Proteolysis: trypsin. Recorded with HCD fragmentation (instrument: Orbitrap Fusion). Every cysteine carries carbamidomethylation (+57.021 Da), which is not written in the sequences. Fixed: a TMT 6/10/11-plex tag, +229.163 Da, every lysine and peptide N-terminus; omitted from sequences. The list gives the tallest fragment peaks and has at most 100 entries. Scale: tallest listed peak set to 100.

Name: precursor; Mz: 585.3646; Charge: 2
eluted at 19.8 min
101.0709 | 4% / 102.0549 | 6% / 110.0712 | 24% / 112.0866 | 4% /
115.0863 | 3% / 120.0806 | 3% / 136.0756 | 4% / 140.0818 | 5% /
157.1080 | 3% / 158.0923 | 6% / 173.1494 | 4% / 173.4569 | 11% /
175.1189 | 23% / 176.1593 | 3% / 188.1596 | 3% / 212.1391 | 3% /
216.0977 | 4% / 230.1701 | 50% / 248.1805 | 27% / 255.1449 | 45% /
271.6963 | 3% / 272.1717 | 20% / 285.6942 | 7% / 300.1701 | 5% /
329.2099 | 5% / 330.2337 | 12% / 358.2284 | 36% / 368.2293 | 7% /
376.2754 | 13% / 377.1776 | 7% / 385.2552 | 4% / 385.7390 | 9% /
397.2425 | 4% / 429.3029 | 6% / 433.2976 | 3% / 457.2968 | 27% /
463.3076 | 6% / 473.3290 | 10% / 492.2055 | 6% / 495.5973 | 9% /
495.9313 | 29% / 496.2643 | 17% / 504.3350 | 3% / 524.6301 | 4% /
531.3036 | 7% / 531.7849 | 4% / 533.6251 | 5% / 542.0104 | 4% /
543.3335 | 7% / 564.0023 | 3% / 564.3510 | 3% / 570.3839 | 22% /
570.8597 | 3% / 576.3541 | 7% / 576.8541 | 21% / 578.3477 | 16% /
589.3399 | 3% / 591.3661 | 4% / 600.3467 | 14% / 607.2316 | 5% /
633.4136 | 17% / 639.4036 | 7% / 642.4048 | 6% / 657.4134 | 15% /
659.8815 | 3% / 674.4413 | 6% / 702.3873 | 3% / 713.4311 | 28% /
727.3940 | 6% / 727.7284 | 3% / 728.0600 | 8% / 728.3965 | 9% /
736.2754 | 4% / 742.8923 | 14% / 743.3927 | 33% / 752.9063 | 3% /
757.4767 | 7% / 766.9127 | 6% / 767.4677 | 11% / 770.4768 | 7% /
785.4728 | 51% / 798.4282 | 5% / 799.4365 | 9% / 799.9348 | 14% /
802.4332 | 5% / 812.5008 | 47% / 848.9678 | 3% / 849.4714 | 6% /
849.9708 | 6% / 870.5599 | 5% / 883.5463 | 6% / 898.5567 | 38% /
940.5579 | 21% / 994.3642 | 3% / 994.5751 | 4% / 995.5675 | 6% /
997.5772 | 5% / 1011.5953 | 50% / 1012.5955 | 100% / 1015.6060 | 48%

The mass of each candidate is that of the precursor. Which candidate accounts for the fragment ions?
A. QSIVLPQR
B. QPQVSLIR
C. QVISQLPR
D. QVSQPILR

Choice C, QVISQLPR.

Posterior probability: 99%
Explained peaks: 101.0709 [imm. Q] | 112.0866 [imm. R-NH3] | 157.1080 [y1-H2O] | 158.0923 [y1-NH3] | 175.1189 [y1] | 230.1701 [whole tag] | 255.1449 [y2-NH3] | 272.1717 [y2] | 330.2337 [a1] | 358.2284 [b1] | 368.2293 [y3-NH3] | 385.2552 [y3] | 429.3029 [a2] | 457.2968 [b2] | 570.3839 [b3] | 576.3541 [precursor-H2O^2+] | 576.8541 [precursor-NH3^2+] | 600.3467 [y5] | 639.4036 [b4-H2O] | 657.4134 [b4] | 713.4311 [y6] | 757.4767 [a5] | 767.4677 [b5-H2O] | 785.4728 [b5] | 812.5008 [y7] | 870.5599 [a6] | 898.5567 [b6]